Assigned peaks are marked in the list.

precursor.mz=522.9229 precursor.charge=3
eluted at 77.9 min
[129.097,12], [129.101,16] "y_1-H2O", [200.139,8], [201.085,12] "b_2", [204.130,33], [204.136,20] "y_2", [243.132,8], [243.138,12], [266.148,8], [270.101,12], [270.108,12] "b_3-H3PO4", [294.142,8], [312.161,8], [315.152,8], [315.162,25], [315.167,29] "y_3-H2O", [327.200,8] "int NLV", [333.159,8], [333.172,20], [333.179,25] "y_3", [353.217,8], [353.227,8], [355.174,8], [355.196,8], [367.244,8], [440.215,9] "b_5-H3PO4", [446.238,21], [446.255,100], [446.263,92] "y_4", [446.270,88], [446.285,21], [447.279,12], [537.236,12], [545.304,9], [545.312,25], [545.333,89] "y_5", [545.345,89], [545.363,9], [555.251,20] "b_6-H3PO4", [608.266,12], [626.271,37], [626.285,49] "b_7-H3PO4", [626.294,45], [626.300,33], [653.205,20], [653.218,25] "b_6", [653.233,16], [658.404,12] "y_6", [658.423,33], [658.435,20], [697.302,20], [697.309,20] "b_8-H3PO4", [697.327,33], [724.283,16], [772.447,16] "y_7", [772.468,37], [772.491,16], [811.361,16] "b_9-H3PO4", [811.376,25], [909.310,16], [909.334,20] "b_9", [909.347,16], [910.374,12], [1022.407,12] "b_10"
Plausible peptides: {"AES[Phospho]LGDAANLVLEGK": "very high"}
Modified residues: phosphorylation on S3
Molecular formula: C63H108N17O27P
Calculated monoisotopic mass: 1565.7338 Da
Explained intensity: 33%
Bonds covered: 8 of 14
Species: Chlamydomonas reinhardtii
Stretches of unproven order: A1-E2, S3-D6, G14-K15

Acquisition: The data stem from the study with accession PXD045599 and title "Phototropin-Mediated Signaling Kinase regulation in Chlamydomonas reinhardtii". Species: Chlamydomonas reinhardtii. Digestion: trypsin. MS/MS acquired on TripleTOF 5600.